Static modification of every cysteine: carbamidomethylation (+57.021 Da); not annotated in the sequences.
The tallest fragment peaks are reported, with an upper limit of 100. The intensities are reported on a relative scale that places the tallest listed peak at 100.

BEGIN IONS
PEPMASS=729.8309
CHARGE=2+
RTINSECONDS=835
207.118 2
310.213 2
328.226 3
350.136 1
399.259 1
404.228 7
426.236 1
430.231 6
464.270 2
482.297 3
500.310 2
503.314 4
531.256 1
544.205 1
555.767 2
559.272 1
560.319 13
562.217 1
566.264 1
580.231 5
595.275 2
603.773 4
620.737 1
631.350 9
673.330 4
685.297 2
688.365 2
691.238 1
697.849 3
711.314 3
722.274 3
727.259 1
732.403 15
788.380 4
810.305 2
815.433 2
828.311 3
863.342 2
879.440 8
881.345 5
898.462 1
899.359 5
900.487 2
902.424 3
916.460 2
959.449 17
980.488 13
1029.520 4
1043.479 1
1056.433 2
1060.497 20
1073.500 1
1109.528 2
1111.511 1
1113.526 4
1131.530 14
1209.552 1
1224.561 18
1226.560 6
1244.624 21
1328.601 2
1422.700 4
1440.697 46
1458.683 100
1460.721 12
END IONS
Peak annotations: 350.136 (b3), 404.228 (y4), 560.319 (y6), 562.217 (b5-18), 580.231 (b5), 603.773 (y12-18(2+)), 631.350 (y7), 727.259 (b6), 732.403 (y8), 810.305 (b7-18), 828.311 (b7), 879.440 (y9), 881.345 (b8-18), 899.359 (b8), 980.488 (y10), 1109.528 (y11), 1224.561 (y12)
ID: SFDETM(+15.99)TAGVGTAR (0.99)
Mods: oxidation on M6; Chemical formula: C59H95N17O24S; Matched intensity: 25%; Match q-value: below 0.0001; Order not fixed by the main ion series: S1-F2, G9-V10, G11-R14

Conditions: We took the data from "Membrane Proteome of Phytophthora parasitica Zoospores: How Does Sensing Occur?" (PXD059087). This sample is of Phytophthora nicotianae origin. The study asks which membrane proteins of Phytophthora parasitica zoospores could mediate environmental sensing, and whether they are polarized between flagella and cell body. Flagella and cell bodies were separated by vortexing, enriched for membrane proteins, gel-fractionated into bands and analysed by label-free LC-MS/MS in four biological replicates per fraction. Conditions of this sample: material: zoospore flagella membrane fraction; time: zoospore stage; medium: V8 liquid medium, then 2% water agar for 7 days, zoospores released in water; extract: membrane-enriched (Mem-PER), SDS-PAGE gel band in-gel tryptic digest. Protease for the digest: trypsin. Recorded on timsTOF Pro.